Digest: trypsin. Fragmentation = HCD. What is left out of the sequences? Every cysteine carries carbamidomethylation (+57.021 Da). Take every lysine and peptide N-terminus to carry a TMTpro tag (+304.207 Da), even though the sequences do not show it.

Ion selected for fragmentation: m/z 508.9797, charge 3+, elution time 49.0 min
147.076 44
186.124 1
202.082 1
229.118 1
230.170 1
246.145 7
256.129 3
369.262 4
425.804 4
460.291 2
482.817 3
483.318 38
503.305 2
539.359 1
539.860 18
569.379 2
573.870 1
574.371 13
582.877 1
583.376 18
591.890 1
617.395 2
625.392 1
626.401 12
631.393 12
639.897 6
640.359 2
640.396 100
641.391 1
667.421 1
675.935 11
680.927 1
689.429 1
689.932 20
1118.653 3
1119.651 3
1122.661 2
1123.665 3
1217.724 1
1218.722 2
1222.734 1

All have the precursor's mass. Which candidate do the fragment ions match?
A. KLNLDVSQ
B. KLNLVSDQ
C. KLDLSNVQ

KLDLSNVQ, labeled C.

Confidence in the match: 0.99
Peak assignments:
m/z 640.396: b6^2+
m/z 147.076: y1
m/z 483.318: b3^2+
m/z 689.932: b7^2+
m/z 539.860: b4^2+
m/z 583.376: b5^2+
m/z 574.371: b5-H2O^2+
m/z 631.393: b6-H2O^2+
m/z 246.145: y2
m/z 425.804: b2^2+
m/z 369.262: b1^2+
m/z 503.305: parent-NH3^3+
m/z 229.118: y2-NH3
m/z 202.082: SN internal
m/z 680.927: b7-H2O^2+